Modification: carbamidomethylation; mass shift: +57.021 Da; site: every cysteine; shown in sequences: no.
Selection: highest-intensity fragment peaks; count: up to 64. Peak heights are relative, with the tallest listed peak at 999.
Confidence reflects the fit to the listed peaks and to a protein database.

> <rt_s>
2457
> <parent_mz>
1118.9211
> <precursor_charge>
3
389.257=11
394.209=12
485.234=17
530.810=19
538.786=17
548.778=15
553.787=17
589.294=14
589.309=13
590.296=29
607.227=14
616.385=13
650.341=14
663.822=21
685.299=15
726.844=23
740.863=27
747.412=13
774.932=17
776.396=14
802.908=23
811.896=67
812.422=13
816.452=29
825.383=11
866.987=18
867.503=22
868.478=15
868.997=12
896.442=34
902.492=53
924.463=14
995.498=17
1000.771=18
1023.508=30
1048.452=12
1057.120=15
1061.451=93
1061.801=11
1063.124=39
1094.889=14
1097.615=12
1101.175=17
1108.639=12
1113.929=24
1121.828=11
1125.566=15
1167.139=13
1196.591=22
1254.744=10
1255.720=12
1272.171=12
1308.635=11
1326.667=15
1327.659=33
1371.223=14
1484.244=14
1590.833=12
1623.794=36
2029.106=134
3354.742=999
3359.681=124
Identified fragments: y_3 +TLR 389.257; y_6 +GVA 616.385; y_8 +AE 816.452; y_17^2 866.987; y_18^2 +A 902.492; y_21 +PGA 2029.106; b_9 924.463; b_10 +V 1023.508; b_13 +TAM 1326.667; b_13^2 663.822; b_15^2 +PG 740.863; b_16^2 +A 776.396; b_17^2 +A 811.896; b_33^2 1590.833; b_11-H2O^2 553.787; b_12-H2O^2 589.294; b_13-H2O 1308.635; b_17-H2O^2 802.908; precursor 3354.742; internal PGAAP 394.209
Putative peptide: VGRQPEDAAVTAMPGAAPAPVDPVLQAEGVATLR, good
Calculated mass: 3353.7402 Da; Precursor mass error: +0.4 ppm; Share of listed intensity explained: 63%; Backbone bonds with an ion: 10 of 33; Source protein: Tim44-like domain protein (CCNA_03857, A0A0H3CE89); Species: Caulobacter vibrioides; Measured neutral mass: 3353.741 Da; Residues the ladder does not order: V1-A9, T11-M13, P14-G15, P18-Q26, A27-E28, G29-A31, T32-L33

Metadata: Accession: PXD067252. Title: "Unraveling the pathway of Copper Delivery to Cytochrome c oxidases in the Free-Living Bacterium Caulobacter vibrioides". The sample was prepared from Caulobacter vibrioides NA1000. Recorded for this sample: strain: NA1000; material: whole cells. Enzymatic digestion was performed using trypsin. Recorded on timsTOF Pro.